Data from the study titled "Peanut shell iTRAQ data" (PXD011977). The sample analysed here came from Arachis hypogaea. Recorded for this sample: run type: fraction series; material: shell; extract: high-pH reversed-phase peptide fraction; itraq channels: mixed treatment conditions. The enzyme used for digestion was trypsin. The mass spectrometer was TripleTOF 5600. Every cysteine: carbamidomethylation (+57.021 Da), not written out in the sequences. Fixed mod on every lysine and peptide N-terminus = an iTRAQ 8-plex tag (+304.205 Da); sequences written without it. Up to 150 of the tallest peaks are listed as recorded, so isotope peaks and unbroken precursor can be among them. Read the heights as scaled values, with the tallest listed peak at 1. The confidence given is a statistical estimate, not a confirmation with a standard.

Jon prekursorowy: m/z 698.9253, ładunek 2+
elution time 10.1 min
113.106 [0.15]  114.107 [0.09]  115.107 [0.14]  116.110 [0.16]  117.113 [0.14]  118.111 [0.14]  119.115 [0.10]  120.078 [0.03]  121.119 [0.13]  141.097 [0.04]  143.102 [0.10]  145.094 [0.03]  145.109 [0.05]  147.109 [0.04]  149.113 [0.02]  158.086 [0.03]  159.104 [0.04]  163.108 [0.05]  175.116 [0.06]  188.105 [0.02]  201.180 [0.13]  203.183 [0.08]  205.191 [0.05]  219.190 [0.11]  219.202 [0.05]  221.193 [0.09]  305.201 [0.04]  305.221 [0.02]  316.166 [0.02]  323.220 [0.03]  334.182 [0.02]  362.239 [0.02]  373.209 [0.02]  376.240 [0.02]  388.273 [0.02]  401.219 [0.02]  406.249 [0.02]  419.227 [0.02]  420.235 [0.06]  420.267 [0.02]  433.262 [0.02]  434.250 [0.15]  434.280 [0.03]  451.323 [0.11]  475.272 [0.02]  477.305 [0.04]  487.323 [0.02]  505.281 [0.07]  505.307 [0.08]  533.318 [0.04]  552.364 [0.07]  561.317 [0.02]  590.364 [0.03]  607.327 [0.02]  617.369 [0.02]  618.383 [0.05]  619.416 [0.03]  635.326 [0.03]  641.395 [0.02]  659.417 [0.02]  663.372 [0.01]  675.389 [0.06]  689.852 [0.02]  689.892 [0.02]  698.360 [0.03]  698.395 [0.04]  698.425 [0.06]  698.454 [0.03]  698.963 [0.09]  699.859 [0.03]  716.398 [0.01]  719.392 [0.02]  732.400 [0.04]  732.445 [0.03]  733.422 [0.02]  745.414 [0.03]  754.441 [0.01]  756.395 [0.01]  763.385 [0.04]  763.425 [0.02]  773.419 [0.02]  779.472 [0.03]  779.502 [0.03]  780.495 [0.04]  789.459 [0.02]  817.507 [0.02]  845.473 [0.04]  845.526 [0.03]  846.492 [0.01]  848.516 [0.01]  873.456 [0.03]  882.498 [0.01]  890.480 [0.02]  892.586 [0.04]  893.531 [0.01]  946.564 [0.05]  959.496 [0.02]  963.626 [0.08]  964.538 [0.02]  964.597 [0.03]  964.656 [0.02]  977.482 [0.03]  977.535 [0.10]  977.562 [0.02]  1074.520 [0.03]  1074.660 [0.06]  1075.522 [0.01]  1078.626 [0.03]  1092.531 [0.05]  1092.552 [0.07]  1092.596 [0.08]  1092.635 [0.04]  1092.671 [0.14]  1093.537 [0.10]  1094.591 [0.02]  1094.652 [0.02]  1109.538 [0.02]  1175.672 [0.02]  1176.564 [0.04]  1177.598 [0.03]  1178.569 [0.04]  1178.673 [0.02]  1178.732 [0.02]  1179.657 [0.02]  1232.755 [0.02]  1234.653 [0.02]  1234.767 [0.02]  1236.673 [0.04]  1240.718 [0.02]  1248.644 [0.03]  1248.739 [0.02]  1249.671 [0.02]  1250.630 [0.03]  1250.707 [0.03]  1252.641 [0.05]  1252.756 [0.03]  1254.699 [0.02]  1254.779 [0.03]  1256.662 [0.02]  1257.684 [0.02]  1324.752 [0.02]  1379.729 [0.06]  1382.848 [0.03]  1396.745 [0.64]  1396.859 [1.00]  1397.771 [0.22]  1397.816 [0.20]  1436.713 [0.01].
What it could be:
1. EAIGGITK (0.90)
Mods: only the fixed ones | Elemental formula: C48[13C]14H109N15[15N]2O18 | Theoretical neutral mass: 1395.8547 Da | Error: -13.3 ppm | Intensity explained: 19% | Cleavages seen: 5 of 7 | Observed mass: 1395.836 Da | Order taken from the database: G4-I6
Assignments:
113.11,reporter ion
114.11,reporter ion
115.11,reporter ion
116.11,reporter ion
117.11,reporter ion
118.11,reporter ion
119.12,reporter ion
121.12,reporter ion
451.32,y1
477.31,a2
552.36,y2
618.38,b3
779.50,y5
892.59,y6
946.56,b7
963.63,y7